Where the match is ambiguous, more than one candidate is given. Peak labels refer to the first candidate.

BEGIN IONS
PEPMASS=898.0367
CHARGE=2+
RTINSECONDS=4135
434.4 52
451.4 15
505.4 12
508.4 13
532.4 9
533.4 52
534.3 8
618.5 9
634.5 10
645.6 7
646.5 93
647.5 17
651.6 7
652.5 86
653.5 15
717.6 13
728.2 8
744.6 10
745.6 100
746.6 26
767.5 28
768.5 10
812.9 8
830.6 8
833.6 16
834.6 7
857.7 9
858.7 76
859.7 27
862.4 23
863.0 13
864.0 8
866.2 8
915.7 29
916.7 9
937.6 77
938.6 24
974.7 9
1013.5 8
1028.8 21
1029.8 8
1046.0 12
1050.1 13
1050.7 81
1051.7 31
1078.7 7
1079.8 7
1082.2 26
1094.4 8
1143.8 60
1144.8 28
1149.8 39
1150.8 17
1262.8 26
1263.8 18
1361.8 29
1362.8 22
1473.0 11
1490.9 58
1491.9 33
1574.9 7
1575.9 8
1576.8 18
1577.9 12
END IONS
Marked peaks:
- y1, 451.4
- y2, 508.4
- y4, 652.5
- y5, 767.5
- y7, 937.6
- y8, 1050.7
- y9, 1149.8
- y10, 1262.8
- y11, 1361.8
- b1, 434.4
- b2, 533.4
- b3, 646.5
- b4, 745.6
- b5, 858.7
- b6, 915.7
- b7, 1028.8
- b8, 1143.8
- y4-H2O, 634.5
- a2, 505.4
- a3, 618.5
- a4, 717.6
- a5, 830.6
- b2+i, 534.3
- b3+i, 647.5
- y4+i, 653.5
- b4+i, 746.6
- y5+i, 768.5
- b5+i, 859.7
- b6+i, 916.7
- y7+i, 938.6
- b7+i, 1029.8
- y8+i, 1051.7
- b8+i, 1144.8
- y9+i, 1150.8
- y10+i, 1263.8
- y11+i, 1362.8
Peptide call: [iTRAQ8plex]-EVLVLGLDGSGK[iTRAQ8plex]
Match confidence: 0.90
Modified residues: an iTRAQ 8-plex tag on the N-terminus and an iTRAQ 8-plex tag on K12 | Elemental formula: C66[13C]14H139N19[15N]2O24 | Calculated mass: 1794.0712 Da | Order not fixed by the main ion series: G9-S10

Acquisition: The sample was taken from Rattus rattus. Conditions of this sample: material: INS-1E insulinoma cells; strain: INS-1E. Digestion: trypsin. Setup: LTQ Orbitrap Velos, CID. Expect fragment mass errors of up to 0.5 m/z.